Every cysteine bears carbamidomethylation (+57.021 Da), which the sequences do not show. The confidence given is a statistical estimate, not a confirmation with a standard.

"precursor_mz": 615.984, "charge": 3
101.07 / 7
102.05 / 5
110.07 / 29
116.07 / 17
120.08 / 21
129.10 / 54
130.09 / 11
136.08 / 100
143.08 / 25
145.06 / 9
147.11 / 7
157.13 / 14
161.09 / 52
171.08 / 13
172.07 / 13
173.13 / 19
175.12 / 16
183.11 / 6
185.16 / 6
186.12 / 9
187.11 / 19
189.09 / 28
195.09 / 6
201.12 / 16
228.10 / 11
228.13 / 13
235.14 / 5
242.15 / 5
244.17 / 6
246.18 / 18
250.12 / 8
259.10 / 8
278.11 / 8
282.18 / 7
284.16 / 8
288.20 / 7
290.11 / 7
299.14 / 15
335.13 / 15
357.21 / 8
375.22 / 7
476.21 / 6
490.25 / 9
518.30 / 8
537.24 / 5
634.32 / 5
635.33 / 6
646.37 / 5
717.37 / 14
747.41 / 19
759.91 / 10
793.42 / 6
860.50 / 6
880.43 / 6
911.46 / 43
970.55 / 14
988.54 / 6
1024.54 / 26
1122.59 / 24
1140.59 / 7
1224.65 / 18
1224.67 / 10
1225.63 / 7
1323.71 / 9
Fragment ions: 136.08 -> imm(Y), 129.10 -> y1-H2O, 161.09 -> a2, 911.46 -> y8, 110.07 -> imm(H), 189.09 -> b2, 1024.54 -> y9, 187.11 -> y2-NH3, 173.13 -> internal VT-CO, 201.12 -> internal VT, 335.13 -> internal GNY, 717.37 -> y6, 171.08 -> b2-H2O, 172.07 -> internal GN, 228.13 -> internal NL, 130.09 -> y1-NH3, 228.10 -> b3-H2O, 1224.67 -> y11, 145.06 -> internal SG, 186.12 -> y2-H2O, 1323.71 -> y12, 490.25 -> y4, 250.12 -> internal NY-CO, 259.10 -> internal SGN, 278.11 -> internal NY, 147.11 -> y1, 195.09 -> internal GH, 183.11 -> internal VT-H2O
Interpretation: TSGNYVTVIGHNLE[+14.0157]E[+14.0157]GK (confidence 90%)
Chemical formula: C80H128N22O28 | Share of listed intensity explained: 61% | Protein match: Ribosomal 60S subunit protein L2B (DASC09_063810, A0AAV5QVW7) | Residues: 129-145 | Order not fixed by the main ion series: T1-S2, G3-Y5, T7-V8, G10-H11, N12-L13, E14-G16

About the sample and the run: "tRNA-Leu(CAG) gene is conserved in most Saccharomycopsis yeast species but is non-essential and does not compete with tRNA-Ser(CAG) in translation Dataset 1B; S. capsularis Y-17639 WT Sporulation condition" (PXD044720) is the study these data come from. The sample was taken from Saccharomycopsis capsularis. The study asks whether the conserved tRNA-Leu(CAG) gene in Saccharomycopsis yeasts contributes to translation of CUG codons as leucine, particularly in sporulation genes. This dataset holds proteomic peak lists from wild-type S. capsularis grown under sporulation conditions, used to detect the amino acid at CUG codon sites. Experimental condition: strain: Y-17639; genotype: wild type; material: cells; medium: YM agar; time: 24 days; condition: sporulation. Peptides were produced with trypsin as the protease. Analysis was carried out on Q Exactive. Charge deconvolution was applied to those fragments whose charge was readable.